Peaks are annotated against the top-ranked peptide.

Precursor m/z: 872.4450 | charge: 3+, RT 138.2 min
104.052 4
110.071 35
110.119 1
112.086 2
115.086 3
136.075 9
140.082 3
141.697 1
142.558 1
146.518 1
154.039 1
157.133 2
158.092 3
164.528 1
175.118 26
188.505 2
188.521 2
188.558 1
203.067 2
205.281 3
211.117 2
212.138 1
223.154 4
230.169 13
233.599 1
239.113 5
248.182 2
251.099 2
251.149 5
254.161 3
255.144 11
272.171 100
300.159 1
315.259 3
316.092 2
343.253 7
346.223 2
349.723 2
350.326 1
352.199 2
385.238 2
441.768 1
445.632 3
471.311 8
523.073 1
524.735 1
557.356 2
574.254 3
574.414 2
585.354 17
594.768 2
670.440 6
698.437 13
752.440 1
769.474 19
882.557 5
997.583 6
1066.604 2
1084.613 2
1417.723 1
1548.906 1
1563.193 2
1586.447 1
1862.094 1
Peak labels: 104.052 -> immonium M; 110.071 -> immonium H; 112.086 -> immonium R-NH3; 136.075 -> immonium Y; 158.092 -> y1-NH3; 175.118 -> y1; 203.067 -> internal DS; 211.117 -> internal TH-CO; 223.154 -> internal HL-CO; 230.169 -> tag ion; 239.113 -> internal TH; 251.149 -> internal HL; 254.161 -> y2-H2O; 255.144 -> y2-NH3; 272.171 -> y2; 300.159 -> internal AID; 315.259 -> a1; 343.253 -> b1; 352.199 -> internal THL; 471.311 -> b2; 557.356 -> a3; 585.354 -> b3; 670.440 -> a4; 698.437 -> b4; 752.440 -> b5-NH3; 769.474 -> b5; 882.557 -> b6; 997.583 -> b7; 1066.604 -> b8-H2O; 1084.613 -> b8; 1417.723 -> b11
Rank 1: [TMT6plex]-LQNLAIDSMSDYTHLISPDPR [0.99]
Formula: C111[13C]4H184N29[15N]O37S
Calculated monoisotopic mass: 2614.3264 Da
Mass error: -5.1 ppm
Bonds covered: 11 of 20
Organism: Sparus aurata
Measured neutral mass: 2614.313 Da

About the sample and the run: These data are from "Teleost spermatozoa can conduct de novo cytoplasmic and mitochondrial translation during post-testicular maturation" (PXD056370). In terms of species, the sample is from Sparus aurata. Peptides were generated by digestion with trypsin. The technique used to fragment the peptides was HCD.